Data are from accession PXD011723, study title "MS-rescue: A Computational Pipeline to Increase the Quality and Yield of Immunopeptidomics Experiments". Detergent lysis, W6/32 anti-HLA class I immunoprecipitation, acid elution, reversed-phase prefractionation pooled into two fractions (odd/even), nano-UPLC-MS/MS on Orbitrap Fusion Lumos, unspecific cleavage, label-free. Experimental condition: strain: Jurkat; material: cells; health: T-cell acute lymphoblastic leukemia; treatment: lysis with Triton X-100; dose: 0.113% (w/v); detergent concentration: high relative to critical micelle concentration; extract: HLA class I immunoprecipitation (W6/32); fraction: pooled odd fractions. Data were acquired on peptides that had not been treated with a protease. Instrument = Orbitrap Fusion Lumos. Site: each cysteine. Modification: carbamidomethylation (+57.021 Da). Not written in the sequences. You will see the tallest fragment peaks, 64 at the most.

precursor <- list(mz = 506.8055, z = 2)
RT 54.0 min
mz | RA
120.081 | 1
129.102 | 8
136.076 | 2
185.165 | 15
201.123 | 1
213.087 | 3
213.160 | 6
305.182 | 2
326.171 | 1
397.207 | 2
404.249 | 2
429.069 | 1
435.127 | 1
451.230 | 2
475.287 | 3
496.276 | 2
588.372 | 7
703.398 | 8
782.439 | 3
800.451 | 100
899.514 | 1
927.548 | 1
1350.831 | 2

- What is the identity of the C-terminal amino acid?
  Lysine [K].

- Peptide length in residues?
  10 residues long.

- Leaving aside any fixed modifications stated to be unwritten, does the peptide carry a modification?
  No modification to report.

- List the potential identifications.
  1) IVPDIAVGTK (confidence 0.99)

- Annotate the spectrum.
  - y8, 800.451
- a2, 185.165
- y7, 703.398
- y1-H2O, 129.102
- y6, 588.372
- b2, 213.160
- y5, 475.287
- int(PD), 213.087
- y8-H2O, 782.439
- y4, 404.249
- int(PDIA), 397.207
- y3, 305.182
- int(PDIAV), 496.276
- int(PDI), 326.171
- y9, 899.514